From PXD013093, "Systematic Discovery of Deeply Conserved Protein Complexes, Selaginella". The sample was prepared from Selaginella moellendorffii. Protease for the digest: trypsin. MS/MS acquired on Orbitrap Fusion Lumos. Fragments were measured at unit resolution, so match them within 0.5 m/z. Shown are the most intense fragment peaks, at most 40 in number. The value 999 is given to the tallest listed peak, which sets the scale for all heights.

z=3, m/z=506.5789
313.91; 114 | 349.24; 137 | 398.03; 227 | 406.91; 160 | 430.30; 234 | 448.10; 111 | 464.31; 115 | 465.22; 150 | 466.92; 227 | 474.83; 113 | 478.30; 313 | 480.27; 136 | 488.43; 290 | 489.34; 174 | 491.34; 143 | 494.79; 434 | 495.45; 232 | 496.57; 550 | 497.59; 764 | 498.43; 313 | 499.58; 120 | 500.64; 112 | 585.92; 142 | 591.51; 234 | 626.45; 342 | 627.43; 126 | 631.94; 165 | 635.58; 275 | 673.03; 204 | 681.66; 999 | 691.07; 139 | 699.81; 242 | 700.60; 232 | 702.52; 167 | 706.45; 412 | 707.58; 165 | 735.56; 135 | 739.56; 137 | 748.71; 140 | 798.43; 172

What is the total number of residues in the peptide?
Length: 14 residues.

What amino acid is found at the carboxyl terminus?
It is lysine (K).

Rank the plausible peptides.
GVVHFGSQDLESDK [99%]

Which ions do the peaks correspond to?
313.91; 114 n/a | 349.24; 137 y3 | 398.03; 227 n/a | 406.91; 160 b8^2+ | 430.30; 234 n/a | 448.10; 111 n/a | 464.31; 115 b9^2+ | 465.22; 150 n/a | 466.92; 227 n/a | 474.83; 113 n/a | 478.30; 313 y4 | 480.27; 136 n/a | 488.43; 290 n/a | 489.34; 174 n/a | 491.34; 143 n/a | 494.79; 434 n/a | 495.45; 232 n/a | 496.57; 550 n/a | 497.59; 764 n/a | 498.43; 313 n/a | 499.58; 120 n/a | 500.64; 112 n/a | 585.92; 142 n/a | 591.51; 234 y5 | 626.45; 342 n/a | 627.43; 126 n/a | 631.94; 165 y11^2+ | 635.58; 275 n/a | 673.03; 204 n/a | 681.66; 999 y12^2+ | 691.07; 139 n/a | 699.81; 242 n/a | 700.60; 232 n/a | 702.52; 167 n/a | 706.45; 412 y6 | 707.58; 165 y6 M+1 | 735.56; 135 n/a | 739.56; 137 n/a | 748.71; 140 n/a | 798.43; 172 n/a

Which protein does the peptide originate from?
Eukaryotic translation initiation factor 3 subunit A (SELMODRAFT_183715, D8SY31), residues 504 to 517.

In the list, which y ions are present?
y3, y4, y5, y6, y11 and y12.